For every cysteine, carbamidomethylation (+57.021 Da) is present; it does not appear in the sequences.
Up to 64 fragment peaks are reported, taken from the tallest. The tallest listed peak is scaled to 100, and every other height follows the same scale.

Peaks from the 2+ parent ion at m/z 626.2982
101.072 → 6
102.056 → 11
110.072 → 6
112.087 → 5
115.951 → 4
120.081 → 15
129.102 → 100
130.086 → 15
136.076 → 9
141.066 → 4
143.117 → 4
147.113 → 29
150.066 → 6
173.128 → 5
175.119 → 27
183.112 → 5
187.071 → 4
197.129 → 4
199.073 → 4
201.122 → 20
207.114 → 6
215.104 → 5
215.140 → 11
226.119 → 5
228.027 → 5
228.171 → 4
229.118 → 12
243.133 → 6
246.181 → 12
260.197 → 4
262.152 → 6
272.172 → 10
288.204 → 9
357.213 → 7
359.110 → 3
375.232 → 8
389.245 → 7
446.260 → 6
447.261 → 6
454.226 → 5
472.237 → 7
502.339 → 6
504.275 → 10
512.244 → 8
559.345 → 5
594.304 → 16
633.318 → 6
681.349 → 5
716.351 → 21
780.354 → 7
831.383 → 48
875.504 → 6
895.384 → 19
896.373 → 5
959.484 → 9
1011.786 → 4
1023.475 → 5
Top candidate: [Formyl]-SLKDM[Oxidation]EESIR
Estimated confidence: 85%
Could also be: something else [15%]
Mods: formylation on the N-terminus and oxidation on M5
Calculated mass: 1250.5813 Da
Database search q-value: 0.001
Protein: Glucosidase 2 subunit beta (PRKCSH, P14314)
Peak identities: 831.383 is y7-CH4SO; 175.119 is y1; 201.122 is a2; 895.384 is y7; 229.118 is b2; 102.056 is immonium E; 504.275 is y4; 959.484 is y8-CH4SO; 288.204 is y2; 512.244 is y8^2+; 375.232 is y3; 472.237 is b4; 357.213 is b3; 780.354 is y6; 633.318 is y5; 112.087 is immonium R-NH3; 1023.475 is y8; 454.226 is b4-H2O

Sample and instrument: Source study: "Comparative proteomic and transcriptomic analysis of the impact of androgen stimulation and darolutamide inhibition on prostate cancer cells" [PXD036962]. Organism of origin: Homo sapiens. Proteins were cut into peptides with trypsin. Spectra were acquired by HCD fragmentation; the instrument was Q Exactive Plus.